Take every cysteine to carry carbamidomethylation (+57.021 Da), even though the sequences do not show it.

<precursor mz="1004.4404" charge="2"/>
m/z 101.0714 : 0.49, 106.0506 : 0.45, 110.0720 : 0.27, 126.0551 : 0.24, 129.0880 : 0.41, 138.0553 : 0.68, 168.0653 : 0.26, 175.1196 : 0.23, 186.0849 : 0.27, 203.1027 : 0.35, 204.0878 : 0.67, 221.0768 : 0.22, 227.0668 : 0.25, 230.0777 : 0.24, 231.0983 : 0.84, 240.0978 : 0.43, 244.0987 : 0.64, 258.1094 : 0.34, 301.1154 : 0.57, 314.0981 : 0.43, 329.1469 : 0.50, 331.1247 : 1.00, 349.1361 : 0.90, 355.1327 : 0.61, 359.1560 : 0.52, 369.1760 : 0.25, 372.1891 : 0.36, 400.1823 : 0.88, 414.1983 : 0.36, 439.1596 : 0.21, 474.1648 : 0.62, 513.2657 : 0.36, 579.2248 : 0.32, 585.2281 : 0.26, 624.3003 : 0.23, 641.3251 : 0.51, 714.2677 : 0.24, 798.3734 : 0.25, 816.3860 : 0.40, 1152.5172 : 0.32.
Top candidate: VDNALQSGNSQESVTEQDS (fairly high, 90%)
Theoretical neutral mass: 2006.8665 Da; Precursor neutral mass: 2006.866 Da; Termini: one end was not made by the enzyme
What each peak is: 106.0506 [y1 +S], 221.0768 [y2 +D], 349.1361 [y3 +Q], 579.2248 [y5 +TE], 329.1469 [b3 +VDN], 400.1823 [b4 +A], 513.2657 [b5 +L], 641.3251 [b6 +Q], 331.1247 [y3-H2O], 624.3003 [b6-NH3], 372.1891 [a4], 301.1154 [int DNA], 359.1560 [int TEQ], 414.1983 [int DNAL], 101.0714 [Q immonium]

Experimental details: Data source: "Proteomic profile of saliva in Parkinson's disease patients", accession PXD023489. The sample material stems from Homo sapiens. The sample: material: saliva. Digestion: trypsin. MS used: Q Exactive.